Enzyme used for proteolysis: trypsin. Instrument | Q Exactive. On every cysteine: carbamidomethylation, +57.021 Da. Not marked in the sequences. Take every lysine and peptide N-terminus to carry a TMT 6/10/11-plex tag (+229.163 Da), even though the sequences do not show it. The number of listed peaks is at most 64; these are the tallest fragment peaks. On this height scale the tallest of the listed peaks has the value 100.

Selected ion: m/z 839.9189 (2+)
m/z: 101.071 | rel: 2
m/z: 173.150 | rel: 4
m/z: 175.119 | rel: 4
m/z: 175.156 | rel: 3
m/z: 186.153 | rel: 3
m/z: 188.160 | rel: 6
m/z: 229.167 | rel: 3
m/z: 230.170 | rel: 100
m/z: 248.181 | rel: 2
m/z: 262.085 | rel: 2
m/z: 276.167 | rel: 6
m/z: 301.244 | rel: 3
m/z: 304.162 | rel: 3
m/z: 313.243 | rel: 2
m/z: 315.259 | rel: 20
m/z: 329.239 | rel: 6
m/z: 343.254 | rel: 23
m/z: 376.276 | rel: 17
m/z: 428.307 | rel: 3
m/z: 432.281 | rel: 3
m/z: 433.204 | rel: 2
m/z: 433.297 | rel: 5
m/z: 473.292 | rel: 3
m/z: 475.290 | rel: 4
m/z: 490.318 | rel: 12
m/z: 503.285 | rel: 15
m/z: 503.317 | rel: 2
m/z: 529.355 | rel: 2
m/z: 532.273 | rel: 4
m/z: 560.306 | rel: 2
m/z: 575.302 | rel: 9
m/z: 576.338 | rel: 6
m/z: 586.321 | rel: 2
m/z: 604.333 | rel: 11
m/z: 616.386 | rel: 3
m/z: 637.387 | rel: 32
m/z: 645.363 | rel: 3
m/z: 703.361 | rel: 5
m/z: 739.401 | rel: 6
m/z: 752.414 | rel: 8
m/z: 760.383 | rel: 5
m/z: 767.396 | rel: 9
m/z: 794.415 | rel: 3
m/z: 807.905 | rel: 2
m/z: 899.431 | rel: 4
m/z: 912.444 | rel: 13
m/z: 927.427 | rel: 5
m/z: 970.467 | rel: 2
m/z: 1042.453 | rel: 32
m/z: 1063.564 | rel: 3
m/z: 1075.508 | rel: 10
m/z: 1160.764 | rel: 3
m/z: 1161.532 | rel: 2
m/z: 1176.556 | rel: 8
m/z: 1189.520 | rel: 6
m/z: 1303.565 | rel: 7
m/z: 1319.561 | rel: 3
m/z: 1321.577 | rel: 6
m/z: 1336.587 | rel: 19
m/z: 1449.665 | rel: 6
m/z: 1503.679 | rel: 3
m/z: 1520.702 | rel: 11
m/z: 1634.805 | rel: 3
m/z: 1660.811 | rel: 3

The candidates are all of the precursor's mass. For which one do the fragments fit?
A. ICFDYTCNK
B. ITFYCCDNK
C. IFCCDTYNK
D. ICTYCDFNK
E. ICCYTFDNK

Answer: D

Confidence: 0.99
Identified fragments:
cleaved tag: 230.170
internal-CT: 262.085
a1: 315.259
b1: 343.254
y1: 376.276
y2-NH3: 473.292
a2: 475.290
y2: 490.318
b2: 503.285
a3: 576.338
b3-H2O: 586.321
b3: 604.333
y3: 637.387
a4: 739.401
y4: 752.414
b4: 767.396
a5: 899.431
y5: 912.444
b5: 927.427
b6: 1042.453
y6: 1075.508
a7: 1161.532
y7: 1176.556
b7: 1189.520
b8: 1303.565
y8-NH3: 1319.561
y8: 1336.587